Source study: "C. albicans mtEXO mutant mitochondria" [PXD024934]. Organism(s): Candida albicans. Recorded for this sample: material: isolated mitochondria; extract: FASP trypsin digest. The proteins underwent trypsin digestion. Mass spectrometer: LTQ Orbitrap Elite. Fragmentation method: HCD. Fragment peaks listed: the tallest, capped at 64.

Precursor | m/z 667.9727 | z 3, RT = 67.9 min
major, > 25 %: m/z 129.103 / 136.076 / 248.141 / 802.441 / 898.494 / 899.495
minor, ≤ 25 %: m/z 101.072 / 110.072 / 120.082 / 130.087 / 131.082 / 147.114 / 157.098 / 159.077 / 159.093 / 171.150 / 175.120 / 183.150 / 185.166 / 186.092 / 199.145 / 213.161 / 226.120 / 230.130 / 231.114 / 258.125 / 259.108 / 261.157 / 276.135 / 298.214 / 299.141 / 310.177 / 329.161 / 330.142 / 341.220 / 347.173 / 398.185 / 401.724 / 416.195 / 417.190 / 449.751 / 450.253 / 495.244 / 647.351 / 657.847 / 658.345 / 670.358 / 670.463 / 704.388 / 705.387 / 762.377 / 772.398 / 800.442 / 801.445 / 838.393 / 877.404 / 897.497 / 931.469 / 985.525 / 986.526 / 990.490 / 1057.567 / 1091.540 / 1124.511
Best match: YYNGEFHTIDDNASSIR
Match probability: 90%
PTMs: none | Molecular formula: C87H124N24O31 | Monoisotopic mass: 2000.8864 Da | Bond coverage: 7 of 16 | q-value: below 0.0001 | Protein match: ER membrane protein complex subunit 1 (CAALFM_C501410CA, A0A1D8PN56) | Residues: 139-155 | Species: Candida albicans | Precursor neutral mass: 2000.896 Da | Stretches of unproven order: N3-H7, N12-I16
Marked peaks: 110.072 imm H, 120.082 imm F, 136.076 imm Y, 175.120 y1, 299.141 a2, 647.351 y6, 762.377 y7, 838.393 y15++, 877.404 y8, 990.490 y9, 1091.540 y10